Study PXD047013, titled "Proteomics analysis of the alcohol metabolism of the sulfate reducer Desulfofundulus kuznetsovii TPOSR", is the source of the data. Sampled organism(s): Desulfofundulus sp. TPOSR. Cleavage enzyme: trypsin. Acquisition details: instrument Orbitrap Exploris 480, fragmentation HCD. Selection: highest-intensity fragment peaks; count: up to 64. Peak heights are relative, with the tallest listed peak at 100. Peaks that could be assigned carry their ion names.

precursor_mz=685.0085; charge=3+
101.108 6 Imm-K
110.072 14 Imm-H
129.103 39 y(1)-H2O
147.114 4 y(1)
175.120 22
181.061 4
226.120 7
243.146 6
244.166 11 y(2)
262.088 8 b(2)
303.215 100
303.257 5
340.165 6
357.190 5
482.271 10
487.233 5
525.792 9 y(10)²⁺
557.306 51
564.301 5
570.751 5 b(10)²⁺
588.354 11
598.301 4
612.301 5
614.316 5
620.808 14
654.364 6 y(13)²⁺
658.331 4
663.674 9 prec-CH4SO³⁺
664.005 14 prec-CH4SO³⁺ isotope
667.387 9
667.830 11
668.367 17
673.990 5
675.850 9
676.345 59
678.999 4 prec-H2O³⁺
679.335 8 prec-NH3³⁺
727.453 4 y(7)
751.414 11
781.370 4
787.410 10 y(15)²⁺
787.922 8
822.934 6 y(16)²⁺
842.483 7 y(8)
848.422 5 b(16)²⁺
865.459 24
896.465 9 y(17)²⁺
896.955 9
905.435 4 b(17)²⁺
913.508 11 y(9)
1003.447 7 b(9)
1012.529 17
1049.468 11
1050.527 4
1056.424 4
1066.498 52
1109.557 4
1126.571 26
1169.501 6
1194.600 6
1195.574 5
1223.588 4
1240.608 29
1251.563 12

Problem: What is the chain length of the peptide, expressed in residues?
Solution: 19 residues long.

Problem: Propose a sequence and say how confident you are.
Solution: NM(+15.99)FAHESGIHADGALKNPK
Conf.: 0.99

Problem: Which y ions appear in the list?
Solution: y1, y2, y7, y8, y9, y10, y13, y15, y16 and y17.

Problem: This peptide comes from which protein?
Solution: Homocitrate synthase (nifV, A0A6N7IQ17, Desulfofundulus thermobenzoicus), residues 288 to 306 (other genes whose proteins hold it: 1).

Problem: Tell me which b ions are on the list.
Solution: b2, b9, b10, b16 and b17.

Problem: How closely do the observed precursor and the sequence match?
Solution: m/z calculated: 685.0022. Resulting error: +9.2 ppm.